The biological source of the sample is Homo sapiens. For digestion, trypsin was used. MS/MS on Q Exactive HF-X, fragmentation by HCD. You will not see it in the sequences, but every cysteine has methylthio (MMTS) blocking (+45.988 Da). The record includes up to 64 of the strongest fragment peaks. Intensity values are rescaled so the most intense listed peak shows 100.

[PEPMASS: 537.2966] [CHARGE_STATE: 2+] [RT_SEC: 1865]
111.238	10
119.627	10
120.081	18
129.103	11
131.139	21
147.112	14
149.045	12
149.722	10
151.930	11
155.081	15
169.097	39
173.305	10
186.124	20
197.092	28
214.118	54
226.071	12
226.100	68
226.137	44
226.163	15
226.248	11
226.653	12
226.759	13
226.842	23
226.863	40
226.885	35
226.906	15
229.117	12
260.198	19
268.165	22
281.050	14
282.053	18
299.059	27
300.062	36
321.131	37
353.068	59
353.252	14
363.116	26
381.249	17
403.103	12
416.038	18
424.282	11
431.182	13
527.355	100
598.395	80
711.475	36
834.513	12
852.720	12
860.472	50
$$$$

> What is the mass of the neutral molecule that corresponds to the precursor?
(m/z − 1.00728) × 2 = 1072.579 Da.

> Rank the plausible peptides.
VNCLAPGLIK (high, 99%)

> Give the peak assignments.
147.112  y1 +K
260.198  y2 +I
527.355  y5 +PGL
598.395  y6 +A
711.475  y7 +L
860.472  y8 +C
214.118  b2 +VN
363.116  b3 +C
129.103  y1-H2O
197.092  b2-NH3
186.124  a2
268.165  int(PGL)
381.249  int(PGLI)

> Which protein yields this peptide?
Putative dehydrogenase/reductase SDR family member 4-like 1 (DHRS4L1, P0CG22), residues 210 to 219 (shared; other genes: 1).

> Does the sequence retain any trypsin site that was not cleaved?
No.